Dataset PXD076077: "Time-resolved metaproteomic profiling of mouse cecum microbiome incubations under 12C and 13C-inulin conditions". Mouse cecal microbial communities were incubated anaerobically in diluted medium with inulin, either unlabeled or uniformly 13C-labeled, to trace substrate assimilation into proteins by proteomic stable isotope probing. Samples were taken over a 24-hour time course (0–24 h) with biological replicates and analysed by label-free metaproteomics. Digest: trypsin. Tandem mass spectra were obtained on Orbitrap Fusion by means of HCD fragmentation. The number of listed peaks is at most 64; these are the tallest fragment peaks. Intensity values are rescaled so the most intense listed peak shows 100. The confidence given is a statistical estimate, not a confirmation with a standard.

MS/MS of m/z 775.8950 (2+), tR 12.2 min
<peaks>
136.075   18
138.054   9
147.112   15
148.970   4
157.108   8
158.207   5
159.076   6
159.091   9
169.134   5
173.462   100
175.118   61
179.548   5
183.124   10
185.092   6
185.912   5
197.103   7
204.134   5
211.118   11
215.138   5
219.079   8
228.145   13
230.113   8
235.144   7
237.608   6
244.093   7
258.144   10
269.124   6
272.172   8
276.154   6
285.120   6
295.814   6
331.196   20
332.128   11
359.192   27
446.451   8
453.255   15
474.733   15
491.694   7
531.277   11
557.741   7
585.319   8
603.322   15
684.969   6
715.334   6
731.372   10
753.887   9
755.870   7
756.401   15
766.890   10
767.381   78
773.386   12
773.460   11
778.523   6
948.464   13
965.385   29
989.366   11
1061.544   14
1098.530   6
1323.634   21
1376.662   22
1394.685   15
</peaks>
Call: RAPQHTQEIWER, very high
Modifications: none
Precursor mass error: +0.3 ppm
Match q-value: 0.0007
Precursor neutral mass: 1549.775 Da
Residues whose order the peaks leave open: P3-Q4, H5-E8, W10-E11
Labelled peaks:
175.12 y1
603.32 y4
1098.53 y8
1323.63 y10
1394.69 y11
228.15 b2
453.26 b4
948.46 b8
474.73 b8 2+
1061.54 b9
531.28 b9 2+
1376.66 b11
157.11 y1-H2O
585.32 y4-H2O
715.33 y5-NH3
211.12 b2-NH3
766.89 precursor-H2O 2+
767.38 precursor-NH3 2+
230.11 int. TQ
159.09 immonium W